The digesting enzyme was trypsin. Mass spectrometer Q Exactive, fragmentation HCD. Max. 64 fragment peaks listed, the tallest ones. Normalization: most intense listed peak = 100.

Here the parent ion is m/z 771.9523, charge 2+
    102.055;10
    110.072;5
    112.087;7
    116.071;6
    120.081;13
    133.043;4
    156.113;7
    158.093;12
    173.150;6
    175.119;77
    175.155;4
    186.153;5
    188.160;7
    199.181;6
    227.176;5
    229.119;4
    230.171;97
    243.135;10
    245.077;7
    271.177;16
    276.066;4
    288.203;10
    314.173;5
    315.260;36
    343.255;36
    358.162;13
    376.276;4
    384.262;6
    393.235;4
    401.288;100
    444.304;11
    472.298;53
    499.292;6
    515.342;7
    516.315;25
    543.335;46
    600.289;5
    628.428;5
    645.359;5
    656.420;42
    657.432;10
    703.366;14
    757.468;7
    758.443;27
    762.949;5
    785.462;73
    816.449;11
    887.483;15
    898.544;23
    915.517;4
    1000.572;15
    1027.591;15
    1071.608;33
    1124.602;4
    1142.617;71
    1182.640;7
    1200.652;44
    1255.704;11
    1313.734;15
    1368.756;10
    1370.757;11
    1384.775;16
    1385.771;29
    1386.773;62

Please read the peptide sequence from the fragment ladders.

The precursor ion (m/z 771.9523, charge 2+) has a neutral mass of 1541.890 Da.

y series, reading in from the C-terminus, initial value water plus a proton (19.018):
y1 175.119: +156.101 = R
y2 288.203: +113.084 = L/I
y3 401.288: +113.085 = L/I
y4 516.315: +115.027 = D
y5 645.359: +129.044 = E
y6 758.443: +113.084 = L/I
y7 887.483: +129.040 = E
y8 1000.572: +113.089 = L/I
y9 1071.608: +71.036 = A
y10 1200.652: +129.044 = possibly E
Gap from the last y ion to MH+: 342.25 = L/I with the terminal +229.16

b series, N-terminal end first, starting from the mass of a proton (1.007):
b1 343.255: +342.248 = L/I with the terminal +229.16
b2 472.298: +129.043 = possibly E
b3 543.335: +71.037 = A
b4 656.420: +113.085 = L/I
b5 785.462: +129.042 = E
b6 898.544: +113.082 = L/I
b7 1027.591: +129.047 = E
b8 1142.617: +115.026 = D
b9 1255.704: +113.087 = L/I
Gap between the last b ion and the whole peptide (MH+, less water): 269.18 = maybe L/I + R; order not shown

That gives [+229.1629]-L{129.043}ALELEDLLR; these steps do not settle the rest. Mass does not tell L from I, so L stands for either.

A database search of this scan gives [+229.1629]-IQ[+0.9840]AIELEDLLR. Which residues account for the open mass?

129.043: Q[+0.9840], 129.043 by calculation
Total: 1541.887 Da calculated, 1541.890 Da from the precursor.

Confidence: confident
Fragment annotation: [(401.288, "y3"), (230.171, "cleaved tag"), (175.119, "y1"), (785.462, "b5"), (1142.617, "b8"), (472.298, "b2"), (543.335, "b3"), (1200.652, "y10"), (656.420, "b4"), (343.255, "b1"), (315.260, "a1"), (1071.608, "y9"), (758.443, "y6"), (516.315, "y4"), (898.544, "b6"), (271.177, "y2-NH3"), (1027.591, "b7"), (887.483, "y7"), (1000.572, "y8"), (358.162, "int. LED"), (158.093, "y1-NH3"), (1255.704, "b9"), (444.304, "a2"), (243.135, "int. IE"), (102.055, "imm E"), (288.203, "y2"), (1182.640, "y10-H2O"), (515.342, "a3"), (245.077, "int. ED"), (112.087, "imm R-NH3"), (757.468, "a5"), (199.181, "int. LL-CO"), (499.292, "y4-NH3"), (384.262, "y3-NH3"), (628.428, "a4"), (314.173, "y5-H2O(2+)"), (762.949, "precursor-H2O(2+)"), (227.176, "int. LL"), (645.359, "y5"), (229.119, "int. DL"), (1124.602, "b8-H2O")]